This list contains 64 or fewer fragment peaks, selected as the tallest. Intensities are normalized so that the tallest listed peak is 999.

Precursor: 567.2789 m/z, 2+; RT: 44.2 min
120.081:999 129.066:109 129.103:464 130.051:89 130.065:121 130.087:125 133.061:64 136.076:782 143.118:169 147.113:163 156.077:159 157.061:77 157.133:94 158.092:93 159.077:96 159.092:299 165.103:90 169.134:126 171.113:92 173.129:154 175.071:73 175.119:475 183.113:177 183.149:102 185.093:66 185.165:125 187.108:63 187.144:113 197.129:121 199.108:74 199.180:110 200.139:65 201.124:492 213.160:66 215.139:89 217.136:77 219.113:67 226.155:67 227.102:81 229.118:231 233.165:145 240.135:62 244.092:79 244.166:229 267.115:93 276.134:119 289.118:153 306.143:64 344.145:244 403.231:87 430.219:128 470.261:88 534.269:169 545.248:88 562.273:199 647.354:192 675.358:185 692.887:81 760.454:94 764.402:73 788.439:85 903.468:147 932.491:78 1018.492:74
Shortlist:
- NSGDLLMIDR	moderate
Precursor neutral mass: 1132.543 Da
Assignments:
120.081 999 unknown
129.066 109 unknown
129.103 464 unknown
130.051 89 unknown
130.065 121 unknown
130.087 125 unknown
133.061 64 unknown
136.076 782 unknown
143.118 169 unknown
147.113 163 unknown
156.077 159 unknown
157.061 77 unknown
157.133 94 unknown
158.092 93 y_1-NH3
159.077 96 unknown
159.092 299 unknown
165.103 90 unknown
169.134 126 unknown
171.113 92 unknown
173.129 154 unknown
175.071 73 unknown
175.119 475 y_1
183.113 177 unknown
183.149 102 unknown
185.093 66 unknown
185.165 125 unknown
187.108 63 unknown
187.144 113 unknown
197.129 121 unknown
199.108 74 unknown
199.180 110 unknown
200.139 65 unknown
201.124 492 unknown
213.160 66 unknown
215.139 89 unknown
217.136 77 unknown
219.113 67 unknown
226.155 67 unknown
227.102 81 unknown
229.118 231 unknown
233.165 145 unknown
240.135 62 unknown
244.092 79 unknown
244.166 229 unknown
267.115 93 unknown
276.134 119 unknown
289.118 153 unknown
306.143 64 unknown
344.145 244 unknown
403.231 87 y_3
430.219 128 unknown
470.261 88 unknown
534.269 169 y_4
545.248 88 unknown
562.273 199 unknown
647.354 192 y_5
675.358 185 unknown
692.887 81 unknown
760.454 94 unknown
764.402 73 unknown
788.439 85 unknown
903.468 147 unknown
932.491 78 y_8
1018.492 74 unknown

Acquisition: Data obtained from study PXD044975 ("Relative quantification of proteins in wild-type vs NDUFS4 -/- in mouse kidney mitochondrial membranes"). Sample species: Mus musculus. Conditions of this sample: material: kidney mitochondrial membranes; genotype: wild type; health: healthy; time: age 4-5 weeks. Digestion: trypsin. Acquisition details: instrument Q Exactive HF, fragmentation HCD.